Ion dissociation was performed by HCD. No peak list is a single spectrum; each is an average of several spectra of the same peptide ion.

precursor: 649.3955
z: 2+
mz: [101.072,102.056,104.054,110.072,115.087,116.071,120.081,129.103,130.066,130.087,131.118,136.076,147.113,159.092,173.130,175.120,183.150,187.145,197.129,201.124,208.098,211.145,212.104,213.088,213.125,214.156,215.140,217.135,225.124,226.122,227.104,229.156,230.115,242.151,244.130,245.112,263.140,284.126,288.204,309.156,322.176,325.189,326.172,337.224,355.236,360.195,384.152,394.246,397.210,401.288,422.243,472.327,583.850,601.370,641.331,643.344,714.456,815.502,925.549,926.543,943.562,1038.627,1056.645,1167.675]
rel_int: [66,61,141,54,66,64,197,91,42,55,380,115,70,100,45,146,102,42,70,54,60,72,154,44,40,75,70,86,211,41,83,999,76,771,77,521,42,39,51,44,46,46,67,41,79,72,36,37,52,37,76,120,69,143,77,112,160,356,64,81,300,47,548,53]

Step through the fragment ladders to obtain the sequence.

Precursor m/z 649.3955 at 2+ works out to 1296.776 Da neutral mass.

y-ion series, C-terminus onward, starting at 19.018 (water plus a proton):
y1 175.120: +156.102 = R
y2 288.204: +113.084 = L/I
y3 401.288: +113.084 = L/I
y4 472.327: +71.039 = A
y5 601.370: +129.043 = E
y6 714.456: +113.086 = L/I
y7 815.502: +101.046 = T
y8 943.562: +128.060 = Q
y9 1056.645: +113.083 = L/I
Final y -> MH+: 241.14 = tentatively L/I + Q, order unknown

b series, read from the N-terminus, starting from a proton (1.007):
b2 242.151: +241.144 = tentatively L/I + Q, order unknown
b3 355.236: +113.085 = L/I

So far the sequence reads <gap 241.144>LQTLEALLR, with masses in place of the unread parts. Any L could be I.

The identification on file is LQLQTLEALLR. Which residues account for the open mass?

The gap of 241.144 is LQ, calculated 241.143.
The whole peptide comes to 1296.777 Da, against 1296.776 measured.

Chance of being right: 99%
Ions assigned: 175.12 = y1, 288.20 = y2, 401.29 = y3, 472.33 = y4, 601.37 = y5, 714.46 = y6, 815.50 = y7, 943.56 = y8, 1056.65 = y9, 242.15 = b2, 355.24 = b3, 925.55 = y8-H2O, 926.54 = y8-NH3, 1038.63 = y9-H2O, 1167.68 = y10-NH3, 583.85 = y10-H2O^2, 225.12 = b2-NH3, 337.22 = b3-H2O, 214.16 = a2, 187.15 = TL-CO internal, 197.13 = TL-H2O internal, 212.10 = QT-H2O internal, 215.14 = TL internal, 230.12 = QT internal, 101.07 = Imm-Q, 102.06 = Imm-E